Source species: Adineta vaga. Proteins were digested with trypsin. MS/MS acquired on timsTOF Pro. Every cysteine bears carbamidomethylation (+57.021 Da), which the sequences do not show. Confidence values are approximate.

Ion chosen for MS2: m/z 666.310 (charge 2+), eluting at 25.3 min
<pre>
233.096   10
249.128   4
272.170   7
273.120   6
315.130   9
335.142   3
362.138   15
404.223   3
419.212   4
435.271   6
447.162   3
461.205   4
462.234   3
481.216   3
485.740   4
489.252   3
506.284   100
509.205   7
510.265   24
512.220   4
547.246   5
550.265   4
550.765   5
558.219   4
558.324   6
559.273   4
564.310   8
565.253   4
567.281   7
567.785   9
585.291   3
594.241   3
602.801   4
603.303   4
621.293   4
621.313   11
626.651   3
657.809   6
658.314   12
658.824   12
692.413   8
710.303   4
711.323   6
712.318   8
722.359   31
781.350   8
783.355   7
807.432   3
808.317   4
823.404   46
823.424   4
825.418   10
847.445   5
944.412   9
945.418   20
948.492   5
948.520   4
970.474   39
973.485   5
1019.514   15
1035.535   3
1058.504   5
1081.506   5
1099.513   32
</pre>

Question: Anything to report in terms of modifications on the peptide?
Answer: Negative.

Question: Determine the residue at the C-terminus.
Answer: R, arginine.

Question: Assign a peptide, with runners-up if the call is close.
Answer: TMEFTTDPHPR
Reliability: very strong, 99%

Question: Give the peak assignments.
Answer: 506.284 (y4+), 823.404 (y7+), 970.474 (y8+), 1099.513 (y9+), 722.359 (y6+), 362.138 (b3+), 621.313 (y5+), 233.096 (b2+), 272.170 (y2+), 509.205 (b4+), 1081.506 (y9-H2O+), 485.740 (y8++), 603.303 (y5-H2O+), 808.317 (b7-H2O+), 550.265 (y9++), 489.252 (y4-NH3+)